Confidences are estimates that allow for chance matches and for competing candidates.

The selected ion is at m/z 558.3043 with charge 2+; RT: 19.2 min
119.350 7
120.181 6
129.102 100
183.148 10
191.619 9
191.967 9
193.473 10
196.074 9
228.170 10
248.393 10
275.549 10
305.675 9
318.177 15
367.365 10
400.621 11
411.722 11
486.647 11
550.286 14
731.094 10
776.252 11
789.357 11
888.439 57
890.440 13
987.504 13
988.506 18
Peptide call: KVVENVENGK (prob. 90%)
Modified residues: none
Elemental formula: C47H82N14O17
Stretches of unproven order: V3-E7, N8-K10
Peak annotations: 129.102 is y1-H2O, 228.170 is b2, 318.177 is y3, 888.439 is y8, 987.504 is y9

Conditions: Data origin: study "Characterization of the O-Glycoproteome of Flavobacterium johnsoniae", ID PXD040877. Source organism: Flavobacterium johnsoniae UW101. Sample conditions: strain: UW101; extract: SDS-PAGE gel bands, trypsin digest. The proteins underwent trypsin digestion. The experiment used Orbitrap Fusion Lumos as its mass spectrometer.